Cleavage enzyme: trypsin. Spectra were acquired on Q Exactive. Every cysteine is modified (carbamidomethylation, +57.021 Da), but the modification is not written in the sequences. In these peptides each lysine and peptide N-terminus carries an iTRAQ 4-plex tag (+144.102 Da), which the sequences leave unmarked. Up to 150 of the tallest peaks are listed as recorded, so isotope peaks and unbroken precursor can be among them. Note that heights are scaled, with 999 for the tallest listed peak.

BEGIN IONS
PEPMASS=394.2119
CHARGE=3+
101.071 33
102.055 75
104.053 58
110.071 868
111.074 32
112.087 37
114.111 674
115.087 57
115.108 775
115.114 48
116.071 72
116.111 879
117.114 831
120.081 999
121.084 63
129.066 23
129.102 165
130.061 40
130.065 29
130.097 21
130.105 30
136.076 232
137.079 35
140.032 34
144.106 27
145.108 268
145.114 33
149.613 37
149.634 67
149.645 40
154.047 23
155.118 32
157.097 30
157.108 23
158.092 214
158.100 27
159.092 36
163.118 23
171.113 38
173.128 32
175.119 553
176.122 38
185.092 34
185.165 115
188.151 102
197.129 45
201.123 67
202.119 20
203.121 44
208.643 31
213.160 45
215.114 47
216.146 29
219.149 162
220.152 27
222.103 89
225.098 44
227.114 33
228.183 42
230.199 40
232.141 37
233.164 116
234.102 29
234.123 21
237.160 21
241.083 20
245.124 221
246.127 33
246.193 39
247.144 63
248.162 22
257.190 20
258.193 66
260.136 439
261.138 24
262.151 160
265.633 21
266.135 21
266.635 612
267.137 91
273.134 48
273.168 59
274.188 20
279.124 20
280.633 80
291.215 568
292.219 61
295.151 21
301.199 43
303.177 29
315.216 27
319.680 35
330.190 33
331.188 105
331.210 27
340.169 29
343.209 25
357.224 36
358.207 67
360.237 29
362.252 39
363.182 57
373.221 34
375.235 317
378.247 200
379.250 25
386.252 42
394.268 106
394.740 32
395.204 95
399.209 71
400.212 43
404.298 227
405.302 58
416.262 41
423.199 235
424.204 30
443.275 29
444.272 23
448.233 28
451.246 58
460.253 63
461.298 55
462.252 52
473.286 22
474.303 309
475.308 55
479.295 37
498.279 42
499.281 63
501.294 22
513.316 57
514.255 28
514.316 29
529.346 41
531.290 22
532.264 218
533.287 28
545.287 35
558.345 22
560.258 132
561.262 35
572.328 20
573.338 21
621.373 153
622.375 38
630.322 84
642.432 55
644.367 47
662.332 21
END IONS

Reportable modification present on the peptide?
None.

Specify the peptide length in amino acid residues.
Its length is 8 residues.

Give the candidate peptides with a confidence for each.
DYHFVISR, 99%

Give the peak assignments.
110.071: imm. H | 111.074: imm. H isotope | 112.087: imm. R-NH3 | 114.111: tag reporter | 115.108: tag reporter | 115.114: tag reporter | 116.111: tag reporter | 117.114: tag reporter | 120.081: imm. F | 121.084: imm. F isotope | 136.076: imm. Y | 137.079: imm. Y isotope | 145.108: tag ion | 157.108: y1-H2O | 158.092: y1-NH3 | 173.128: IS-CO internal | 175.119: y1 | 176.122: y1 isotope | 185.165: VI-CO internal | 201.123: IS internal | 213.160: VI internal | 219.149: FV-CO internal | 220.152: FV-CO internal isotope | 232.141: a1 | 245.124: y2-NH3 | 246.127: y2-NH3 isotope | 247.144: FV internal | 260.136: b1 | 261.138: b1 isotope | 262.151: y2 | 280.633: b3 2+ | 357.224: y3-H2O | 358.207: y3-NH3 | 375.235: y3 | 423.199: b2 | 424.204: b2 isotope | 474.303: y4 | 475.308: y4 isotope | 532.264: a3 | 560.258: b3 | 561.262: b3 isotope | 621.373: y5 | 622.375: y5 isotope

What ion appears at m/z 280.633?
It is b3 2+ at m/z 280.633: the first 3 residues (DYH), charge 2+.

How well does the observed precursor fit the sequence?
Using the theoretical m/z of 394.2126, one obtains an error of -1.7 ppm.